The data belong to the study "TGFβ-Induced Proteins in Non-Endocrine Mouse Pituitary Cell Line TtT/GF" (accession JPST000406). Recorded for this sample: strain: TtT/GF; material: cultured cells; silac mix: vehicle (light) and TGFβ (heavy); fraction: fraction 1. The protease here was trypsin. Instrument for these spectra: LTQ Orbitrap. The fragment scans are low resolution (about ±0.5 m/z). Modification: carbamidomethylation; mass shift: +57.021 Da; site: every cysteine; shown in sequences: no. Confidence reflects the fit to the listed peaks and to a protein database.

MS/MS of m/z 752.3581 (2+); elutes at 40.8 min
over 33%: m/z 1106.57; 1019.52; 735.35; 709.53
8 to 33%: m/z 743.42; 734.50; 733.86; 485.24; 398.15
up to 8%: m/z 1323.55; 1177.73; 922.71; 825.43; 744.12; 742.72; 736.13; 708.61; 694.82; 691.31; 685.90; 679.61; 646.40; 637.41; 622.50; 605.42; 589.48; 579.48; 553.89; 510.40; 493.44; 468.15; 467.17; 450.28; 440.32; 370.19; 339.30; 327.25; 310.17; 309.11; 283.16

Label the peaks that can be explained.
1019.52,y(10)
1106.57,y(11)
485.24,b(5)
743.42,precursor-H2O^2+
398.15,b(4)
1177.73,y(12)
694.82,y(14)^2+
467.17,b(5)-H2O
510.40,y(10)^2+
493.44,y(4)
679.61,y(6)
685.90,y(14)-H2O^2+
637.41,y(13)-H2O^2+
1323.55,b(14)
553.89,y(11)^2+
922.71,y(9)
825.43,b(9)
370.19,a(4)
605.42,y(5)-NH3
327.25,b(3)
310.17,b(3)-NH3
622.50,y(5)

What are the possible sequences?
DPNASPGDAGEQAIR[Label:13C(6)] (confidence 99%)